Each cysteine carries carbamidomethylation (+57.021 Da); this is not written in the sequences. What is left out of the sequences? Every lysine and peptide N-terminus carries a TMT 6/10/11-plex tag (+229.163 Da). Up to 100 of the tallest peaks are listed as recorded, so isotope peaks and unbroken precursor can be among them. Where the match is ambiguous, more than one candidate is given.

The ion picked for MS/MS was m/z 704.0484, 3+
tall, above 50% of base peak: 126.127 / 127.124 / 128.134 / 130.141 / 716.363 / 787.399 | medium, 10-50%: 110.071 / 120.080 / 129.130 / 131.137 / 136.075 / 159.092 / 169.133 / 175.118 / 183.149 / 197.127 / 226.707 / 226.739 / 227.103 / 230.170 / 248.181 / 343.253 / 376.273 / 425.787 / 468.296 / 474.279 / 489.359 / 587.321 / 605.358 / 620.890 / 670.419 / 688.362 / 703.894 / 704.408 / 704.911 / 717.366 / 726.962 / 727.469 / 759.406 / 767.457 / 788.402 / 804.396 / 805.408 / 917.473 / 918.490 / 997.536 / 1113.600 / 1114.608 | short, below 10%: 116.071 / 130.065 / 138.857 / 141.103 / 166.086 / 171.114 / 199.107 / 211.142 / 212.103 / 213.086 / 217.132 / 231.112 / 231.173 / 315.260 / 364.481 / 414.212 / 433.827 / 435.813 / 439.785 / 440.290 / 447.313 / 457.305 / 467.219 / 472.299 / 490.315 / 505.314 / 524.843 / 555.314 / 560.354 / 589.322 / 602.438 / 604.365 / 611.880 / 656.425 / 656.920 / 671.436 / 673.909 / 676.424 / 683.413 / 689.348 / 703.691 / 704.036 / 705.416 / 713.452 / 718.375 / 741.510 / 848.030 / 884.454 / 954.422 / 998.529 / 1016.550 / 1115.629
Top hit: IEDEAPLPVISQDWLR - 99%
PTMs: only the fixed ones
Molecular formula: C93[13C]4H153N22[15N]O29
Theoretical neutral mass: 2109.1309 Da
Precursor error: -3.6 ppm
Matched intensity: 54%
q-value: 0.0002
Precursor neutral mass: 2109.123 Da
Stretches of unproven order: S11-D13, W14-L15
Annotated peaks:
175.118: y1
474.279: y3
804.396: y6
917.473: y7
1016.550: y8
1113.600: y9
343.253: b1
472.299: b2
587.321: b3
716.363: b4
787.399: b5
884.454: b6
997.536: b7
315.260: a1
688.362: a4
759.406: a5
159.092: imm. W
230.170: cleaved tag
126.127: reporter
127.124: reporter
128.134: reporter
129.130: reporter
130.141: reporter
131.137: reporter
231.173: cleaved tag iso1
717.366: b4 iso1
718.375: b4 iso2
788.402: b5 iso1
805.408: y6 iso1
918.490: y7 iso1
998.529: b7 iso1
1114.608: y9 iso1
1115.629: y9 iso2

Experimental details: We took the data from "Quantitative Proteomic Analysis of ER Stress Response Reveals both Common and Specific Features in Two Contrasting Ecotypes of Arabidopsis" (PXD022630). This one is from Arabidopsis thaliana. Conditions of this sample: material: whole seedlings. The proteins were cleaved with trypsin. Acquisition details: instrument Q Exactive, fragmentation HCD.